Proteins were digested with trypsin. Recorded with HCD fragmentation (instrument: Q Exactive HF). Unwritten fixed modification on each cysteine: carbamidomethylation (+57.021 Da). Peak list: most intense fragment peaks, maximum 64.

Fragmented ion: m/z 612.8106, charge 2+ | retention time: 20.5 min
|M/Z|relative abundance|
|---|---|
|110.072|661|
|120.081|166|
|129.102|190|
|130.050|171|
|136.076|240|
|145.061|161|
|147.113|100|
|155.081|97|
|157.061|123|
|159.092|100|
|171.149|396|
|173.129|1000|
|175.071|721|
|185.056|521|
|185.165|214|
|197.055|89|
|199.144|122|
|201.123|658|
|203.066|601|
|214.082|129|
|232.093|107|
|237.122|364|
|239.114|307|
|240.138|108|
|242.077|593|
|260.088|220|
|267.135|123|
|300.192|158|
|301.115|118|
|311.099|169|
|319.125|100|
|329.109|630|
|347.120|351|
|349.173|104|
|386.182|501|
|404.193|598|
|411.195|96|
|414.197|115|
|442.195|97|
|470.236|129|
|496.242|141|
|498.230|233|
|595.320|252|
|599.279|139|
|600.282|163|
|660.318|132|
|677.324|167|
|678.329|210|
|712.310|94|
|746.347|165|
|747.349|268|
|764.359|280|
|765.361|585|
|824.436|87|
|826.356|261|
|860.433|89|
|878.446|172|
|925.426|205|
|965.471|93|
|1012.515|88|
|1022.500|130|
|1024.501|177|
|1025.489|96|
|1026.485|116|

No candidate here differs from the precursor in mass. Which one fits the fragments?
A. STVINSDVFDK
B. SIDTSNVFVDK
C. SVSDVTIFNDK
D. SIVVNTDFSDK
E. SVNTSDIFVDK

D, which is SIVVNTDFSDK.

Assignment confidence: 99%
Peaks accounted for: 120.081: immonium F; 129.102: y1-H2O; 147.113: y1; 173.129: a2; 201.123: b2; 300.192: b3; 349.173: y3; 496.242: y4; 712.310: y6; 826.356: y7; 925.426: y8; 1024.501: y9